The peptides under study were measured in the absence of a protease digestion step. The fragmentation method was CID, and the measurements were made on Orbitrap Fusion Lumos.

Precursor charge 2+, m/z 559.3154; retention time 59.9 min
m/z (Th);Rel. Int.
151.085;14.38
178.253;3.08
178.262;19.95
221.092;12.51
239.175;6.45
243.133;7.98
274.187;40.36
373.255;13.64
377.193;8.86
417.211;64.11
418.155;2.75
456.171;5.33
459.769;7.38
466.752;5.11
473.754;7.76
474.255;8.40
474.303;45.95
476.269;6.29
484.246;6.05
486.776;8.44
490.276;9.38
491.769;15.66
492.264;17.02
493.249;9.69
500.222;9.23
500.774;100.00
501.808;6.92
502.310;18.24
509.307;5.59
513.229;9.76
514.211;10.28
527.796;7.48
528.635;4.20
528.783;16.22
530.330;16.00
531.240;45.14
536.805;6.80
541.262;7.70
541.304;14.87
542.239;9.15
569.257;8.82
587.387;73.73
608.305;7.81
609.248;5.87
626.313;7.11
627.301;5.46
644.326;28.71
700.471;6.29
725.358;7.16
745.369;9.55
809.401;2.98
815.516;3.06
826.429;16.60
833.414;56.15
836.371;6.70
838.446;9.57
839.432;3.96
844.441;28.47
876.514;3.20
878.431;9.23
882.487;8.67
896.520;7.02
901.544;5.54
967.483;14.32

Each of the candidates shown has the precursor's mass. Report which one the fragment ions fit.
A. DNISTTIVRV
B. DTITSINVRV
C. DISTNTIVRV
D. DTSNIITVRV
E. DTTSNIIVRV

D
Matched b and y ions by option: 8 for A, 7 for B, 8 for C, 12 for D and 7 for E.

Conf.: firm
Peak labels: y2+ = 274.187, y3+ = 373.255, b4+ = 418.155, y4+ = 474.303, b9-H2O++ = 491.769, b9-NH3++ = 492.264, b9++ = 500.774, b5-H2O+ = 513.229, b5-NH3+ = 514.211, b5+ = 531.240, y5+ = 587.387, b6-H2O+ = 626.313, b6-NH3+ = 627.301, b6+ = 644.326, y6+ = 700.471, b7+ = 745.369, b8-H2O+ = 826.429, b8+ = 844.441, y8+ = 901.544